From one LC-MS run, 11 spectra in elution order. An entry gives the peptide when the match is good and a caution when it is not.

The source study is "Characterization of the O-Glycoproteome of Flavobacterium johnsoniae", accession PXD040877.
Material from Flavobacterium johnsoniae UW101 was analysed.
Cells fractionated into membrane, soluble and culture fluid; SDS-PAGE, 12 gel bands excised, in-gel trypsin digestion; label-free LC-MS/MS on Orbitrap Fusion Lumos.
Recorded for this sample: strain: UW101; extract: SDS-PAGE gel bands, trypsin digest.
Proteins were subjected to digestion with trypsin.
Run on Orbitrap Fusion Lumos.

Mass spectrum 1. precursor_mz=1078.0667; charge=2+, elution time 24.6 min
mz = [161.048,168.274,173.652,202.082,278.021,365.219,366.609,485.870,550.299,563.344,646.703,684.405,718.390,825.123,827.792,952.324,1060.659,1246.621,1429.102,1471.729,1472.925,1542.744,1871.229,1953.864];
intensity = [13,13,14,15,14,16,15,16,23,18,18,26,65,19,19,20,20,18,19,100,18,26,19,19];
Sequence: KVSNIAAPQTGGQGQPAGGAFAK
Posterior probability: 90%
Also possible: none found
Mods: none
Chemical formula: C93H151N29O30
Ion assignments: y16 = 1471.729; y8 = 718.390; b7 = 684.405; y6 = 550.299; y14 = 1246.621; y3 = 365.219; internal SN = 202.082

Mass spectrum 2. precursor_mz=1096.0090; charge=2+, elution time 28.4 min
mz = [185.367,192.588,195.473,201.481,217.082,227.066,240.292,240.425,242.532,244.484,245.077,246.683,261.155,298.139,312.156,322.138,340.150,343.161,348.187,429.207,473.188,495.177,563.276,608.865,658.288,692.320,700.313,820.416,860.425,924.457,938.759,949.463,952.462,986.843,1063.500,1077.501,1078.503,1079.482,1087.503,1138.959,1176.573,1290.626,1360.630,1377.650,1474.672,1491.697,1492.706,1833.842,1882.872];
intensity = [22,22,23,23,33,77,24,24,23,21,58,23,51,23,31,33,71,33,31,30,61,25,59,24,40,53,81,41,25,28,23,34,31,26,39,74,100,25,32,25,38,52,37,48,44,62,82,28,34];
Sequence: [+42.0106]-DSLDNLNSNLNEKENTSNK
Posterior probability: 85%
Also possible: another sequence or form (15%)
Mods: acetylation on the N-terminus
Chemical formula: C87H143N27O39
Ion assignments: y13 iso1 = 1492.706; b6 = 700.313; b2-H2O = 227.066; b3-H2O = 340.150; y13 = 1491.697; b4 = 473.188; y5 = 563.276; b2 = 245.077; y6 = 692.320; y11 = 1290.626; y2 = 261.155; y12 = 1377.650; y13-NH3 = 1474.672; y7 = 820.416; y9 = 1063.500; y10 = 1176.573; y12-NH3 = 1360.630; y8 = 949.463; internal LDN = 343.161; a2 = 217.082; prec-NH3++ = 1087.503; y3 = 348.187; internal NLNS = 429.207; y16 = 1833.842

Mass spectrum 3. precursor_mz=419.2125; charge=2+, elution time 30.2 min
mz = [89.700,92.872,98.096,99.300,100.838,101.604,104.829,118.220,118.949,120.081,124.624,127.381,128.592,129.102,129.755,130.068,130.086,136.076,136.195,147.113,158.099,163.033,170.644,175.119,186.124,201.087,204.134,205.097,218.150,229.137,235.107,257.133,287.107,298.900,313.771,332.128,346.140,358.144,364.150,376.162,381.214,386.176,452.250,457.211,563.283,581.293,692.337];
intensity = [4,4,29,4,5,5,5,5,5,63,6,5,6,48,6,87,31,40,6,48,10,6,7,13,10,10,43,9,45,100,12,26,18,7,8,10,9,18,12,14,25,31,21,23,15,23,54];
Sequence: [+26.0157]-VMEAYAK
Posterior probability: 90%
Also possible: none found
Mods: an acetaldehyde adduct on the N-terminus
Ion assignments: a2 = 229.137; y1-H2O = 129.102; y1 = 147.113; y2 = 218.150; Y immonium = 136.076; b3 = 386.176; y1-NH3 = 130.086; a1 = 98.096; b2 = 257.133; y3 = 381.214; b4 = 457.211; y5 = 581.293; y4 = 452.250; y5-H2O = 563.283; internal EAY = 364.150; internal AY = 235.107; internal EA = 201.087; internal MEA = 332.128; internal EAY-H2O = 346.140

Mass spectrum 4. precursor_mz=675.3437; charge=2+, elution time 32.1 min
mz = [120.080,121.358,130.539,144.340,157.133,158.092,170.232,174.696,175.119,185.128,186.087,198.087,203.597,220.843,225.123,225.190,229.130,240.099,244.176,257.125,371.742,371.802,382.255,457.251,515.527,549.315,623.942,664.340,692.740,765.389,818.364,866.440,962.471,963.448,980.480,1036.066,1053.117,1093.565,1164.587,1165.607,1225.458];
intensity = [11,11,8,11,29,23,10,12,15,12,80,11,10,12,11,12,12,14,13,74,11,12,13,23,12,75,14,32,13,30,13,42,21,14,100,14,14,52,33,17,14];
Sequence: NAALNTTN[+0.9840]NLFR
Posterior probability: 95%
Also possible: none found
Mods: deamidation on N8
Chemical formula: C57H92N18O20
Ion assignments: y8 = 980.480; b2 = 186.087; y4 = 549.315; b3 = 257.125; y9 = 1093.565; y7 = 866.440; y5 = 664.340; y6 = 765.389; internal AL-CO = 157.133; a2 = 158.092; y8-H2O = 962.471; y1 = 175.119; y8-NH3 = 963.448; b3-NH3 = 240.099; internal AL = 185.128; a3 = 229.130; F immonium = 120.080

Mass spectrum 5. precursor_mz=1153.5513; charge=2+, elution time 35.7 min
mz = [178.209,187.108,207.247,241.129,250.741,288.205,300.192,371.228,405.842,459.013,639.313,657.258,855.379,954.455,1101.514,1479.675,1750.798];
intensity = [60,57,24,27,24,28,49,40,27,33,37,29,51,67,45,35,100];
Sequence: SVIAGQPSSYQSFVTDTNNYK
Posterior probability: 90%
Also possible: none found
Mods: none
Chemical formula: C101H152N26O36
Ion assignments: y15 = 1750.798; y8 = 954.455; b2 = 187.108; y7 = 855.379; b3 = 300.192; y9 = 1101.514; b4 = 371.228; y5 = 639.313; y12 = 1479.675

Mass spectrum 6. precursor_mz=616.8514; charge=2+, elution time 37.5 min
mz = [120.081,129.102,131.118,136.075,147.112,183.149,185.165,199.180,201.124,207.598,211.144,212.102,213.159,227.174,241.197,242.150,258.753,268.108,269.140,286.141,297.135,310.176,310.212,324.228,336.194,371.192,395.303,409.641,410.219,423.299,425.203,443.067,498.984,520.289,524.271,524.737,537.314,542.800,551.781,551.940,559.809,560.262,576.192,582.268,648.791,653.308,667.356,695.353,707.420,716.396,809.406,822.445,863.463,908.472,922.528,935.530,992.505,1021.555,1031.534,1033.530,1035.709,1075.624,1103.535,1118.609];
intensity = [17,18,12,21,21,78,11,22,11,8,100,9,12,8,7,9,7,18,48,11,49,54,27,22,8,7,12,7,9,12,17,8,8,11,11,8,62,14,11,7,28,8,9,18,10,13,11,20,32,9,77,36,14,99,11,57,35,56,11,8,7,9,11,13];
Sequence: LPLVGVEVDYK selected as M+1
Posterior probability: 99%
Also possible: none found
Mods: none
Chemical formula: C58H94N12O17
Ion assignments: b2 = 211.144; y8 = 908.472; a2 = 183.149; y7 = 809.406; y9 = 1021.555; y2 = 310.176; y10++ = 559.809; internal PLV = 310.212; b3 = 324.228; Y immonium = 136.075; y1 = 147.112; y1-H2O = 129.102; y3 = 425.203; y10 = 1118.609; y5 = 653.308; internal LV = 213.159; b4 = 423.299; a4 = 395.303; b9 = 922.528; internal LV-CO = 185.165; internal GVE = 286.141; y4 = 524.271

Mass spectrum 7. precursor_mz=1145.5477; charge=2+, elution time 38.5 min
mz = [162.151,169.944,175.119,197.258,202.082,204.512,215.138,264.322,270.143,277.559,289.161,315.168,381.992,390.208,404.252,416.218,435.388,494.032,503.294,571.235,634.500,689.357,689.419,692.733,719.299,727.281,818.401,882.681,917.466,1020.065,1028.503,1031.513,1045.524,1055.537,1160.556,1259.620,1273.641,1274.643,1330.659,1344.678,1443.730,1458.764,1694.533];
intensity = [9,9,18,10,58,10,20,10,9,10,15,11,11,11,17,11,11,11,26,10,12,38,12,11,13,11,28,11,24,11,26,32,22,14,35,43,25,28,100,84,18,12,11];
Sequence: SNITGDMNIAIDQVEGELTNR
Posterior probability: 75%
Also possible: another sequence or form (25%)
Ion assignments: y12 = 1344.678; b2 = 202.082; y6 = 689.357; y10 = 1160.556; y7 = 818.401; y11 iso1 = 1274.643; y9-NH3 = 1028.503; y4 = 503.294; y11 = 1273.641; y8 = 917.466; y9 = 1045.524; internal IT = 215.138; y1 = 175.119; y2 = 289.161; b7 = 719.299; y3 = 390.208; b4 = 416.218; b3 = 315.168; b6-NH3 = 571.235

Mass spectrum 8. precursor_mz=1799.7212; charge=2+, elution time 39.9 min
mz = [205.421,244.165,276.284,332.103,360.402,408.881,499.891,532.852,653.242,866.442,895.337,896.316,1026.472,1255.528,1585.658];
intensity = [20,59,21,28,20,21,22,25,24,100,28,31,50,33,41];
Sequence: FDATFC[+57.0215]GNPDEDSDGDGVINSEDNC[+57.0215]PYTFNPK selected as M+1
Posterior probability: 60%
Also possible: another sequence or form (40%)
Ion assignments: y7 = 866.442; y2 = 244.165; y8 = 1026.472; y13 = 1585.658; b8-NH3 = 896.316; b8-H2O = 895.337; internal C[+57.0215]GN = 332.103

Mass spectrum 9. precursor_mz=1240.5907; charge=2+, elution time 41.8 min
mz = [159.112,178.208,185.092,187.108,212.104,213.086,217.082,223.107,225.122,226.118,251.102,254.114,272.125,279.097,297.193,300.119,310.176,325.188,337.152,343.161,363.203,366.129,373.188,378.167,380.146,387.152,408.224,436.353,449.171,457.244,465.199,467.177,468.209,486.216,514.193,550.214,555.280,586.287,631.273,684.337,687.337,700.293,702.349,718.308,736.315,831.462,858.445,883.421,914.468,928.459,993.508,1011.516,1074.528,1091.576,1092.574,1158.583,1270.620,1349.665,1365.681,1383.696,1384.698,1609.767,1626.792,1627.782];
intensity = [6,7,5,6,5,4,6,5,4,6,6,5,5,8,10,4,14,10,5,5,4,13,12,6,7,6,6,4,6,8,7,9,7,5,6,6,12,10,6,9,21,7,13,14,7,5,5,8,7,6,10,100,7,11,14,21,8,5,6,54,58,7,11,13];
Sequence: VSYDTTSVNEPQFPGGITEFYK selected as M+1
Posterior probability: 99%
Also possible: none found
Mods: none
Chemical formula: C113H163N25O38
Ion assignments: y9 = 1011.516; y12 iso1 = 1384.698; y12 = 1383.696; y5 = 687.337; y10 = 1158.583; y2 = 310.176; y14 iso1 = 1627.782; internal SYD = 366.129; internal PGGITE = 555.280; internal PQF = 373.188; y14 = 1626.792; internal PGGI = 325.188; y4 = 586.287; y9-H2O = 993.508; internal SYDT = 467.177; internal YD = 279.097; y3 = 457.244; internal YDT = 380.146; y8 = 914.468; b7-H2O = 736.315; y14-NH3 = 1609.767; b4 = 465.199; a2 = 159.112; b2 = 187.108; internal SY = 251.102; internal DT = 217.082; y12-H2O = 1365.681; internal TEF = 378.167; internal PQ = 226.118; internal VNE = 343.161; internal PGG = 212.104; internal SY-CO = 223.107

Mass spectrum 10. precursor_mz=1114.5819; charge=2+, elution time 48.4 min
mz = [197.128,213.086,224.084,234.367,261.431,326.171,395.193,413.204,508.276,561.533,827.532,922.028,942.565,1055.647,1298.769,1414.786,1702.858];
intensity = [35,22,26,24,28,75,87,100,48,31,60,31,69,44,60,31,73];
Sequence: [+26.0157]-IGESIC[+57.0215]EDDKLDLALEILR
Posterior probability: 40%
Also possible: another sequence or form (60%)
Ion assignments: b4 = 413.204; b4-H2O = 395.193; b3 = 326.171; y14 = 1702.858; y8 = 942.565; y7 = 827.532; y11 = 1298.769; b5-H2O = 508.276; y9 = 1055.647; b2 = 197.128

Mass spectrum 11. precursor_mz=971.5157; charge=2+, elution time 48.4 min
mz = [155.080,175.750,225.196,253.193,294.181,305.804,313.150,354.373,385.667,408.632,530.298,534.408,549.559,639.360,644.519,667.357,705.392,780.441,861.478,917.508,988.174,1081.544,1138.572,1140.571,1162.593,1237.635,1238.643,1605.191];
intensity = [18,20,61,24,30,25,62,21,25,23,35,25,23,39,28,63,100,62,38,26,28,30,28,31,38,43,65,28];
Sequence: [+26.0157]-ILYNHLWDGVPSQVFK
Posterior probability: 85%
Also possible: another sequence or form (15%)
Mods: an acetaldehyde adduct on the N-terminus
Ion assignments: y6 = 705.392; b10 iso1 = 1238.643; b5 = 667.357; b6 = 780.441; internal PSQ = 313.150; a2 = 225.196; b10 = 1237.635; a5 = 639.360; y10 = 1162.593; y8 = 861.478; b4 = 530.298; b8 = 1081.544; y2 = 294.181; b9 = 1138.572; b2 = 253.193